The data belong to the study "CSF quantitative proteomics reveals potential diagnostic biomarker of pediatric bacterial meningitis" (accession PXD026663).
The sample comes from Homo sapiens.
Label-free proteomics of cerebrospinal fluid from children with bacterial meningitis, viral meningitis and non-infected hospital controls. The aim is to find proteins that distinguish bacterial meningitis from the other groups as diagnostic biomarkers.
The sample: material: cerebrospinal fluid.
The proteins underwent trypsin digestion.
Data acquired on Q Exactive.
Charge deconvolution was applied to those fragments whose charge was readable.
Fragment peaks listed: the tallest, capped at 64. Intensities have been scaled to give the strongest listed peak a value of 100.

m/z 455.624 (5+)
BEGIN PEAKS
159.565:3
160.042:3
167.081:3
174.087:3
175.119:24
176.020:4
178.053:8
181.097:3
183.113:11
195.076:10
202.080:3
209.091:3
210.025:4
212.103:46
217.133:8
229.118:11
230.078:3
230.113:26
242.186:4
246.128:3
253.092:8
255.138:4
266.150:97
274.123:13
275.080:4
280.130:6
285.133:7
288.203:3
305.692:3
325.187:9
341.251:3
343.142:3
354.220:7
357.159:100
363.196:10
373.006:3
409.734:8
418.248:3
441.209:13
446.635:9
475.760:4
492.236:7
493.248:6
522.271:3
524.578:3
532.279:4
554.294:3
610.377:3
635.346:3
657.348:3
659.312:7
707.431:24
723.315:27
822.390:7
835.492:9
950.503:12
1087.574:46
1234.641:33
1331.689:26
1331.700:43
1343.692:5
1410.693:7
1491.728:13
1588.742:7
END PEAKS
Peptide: TQPNLDNC[Carbamidomethyl]PFHDQPH[Carbamidomethyl]LKR
Confidence: possible
Next best: TQPNLDNC[Carbamidomethyl]PFHDQPHLK[Carbamidomethyl]R (unlikely)
Annotated peaks (best match):
175.12	y1
202.08	int. DN-CO
212.10	b2-H2O
229.12	int. LD
230.08	int. DN
230.11	b2
242.19	int. LK
253.09	int. HD
275.08	int. NC[Carbamidomethyl]
285.13	int. FH
305.69	y4^2+
325.19	int. PNL
354.22	y5^2+
363.20	y8^3+
409.73	y6-NH3^2+
418.25	y6^2+
441.21	b4
475.76	y7^2+
554.29	b5
610.38	y4
657.35	y10-H2O^2+
707.43	y5
835.49	y6
1087.57	y8
1234.64	y9
1331.70	y10
1491.73	y11
1588.74	y12-NH3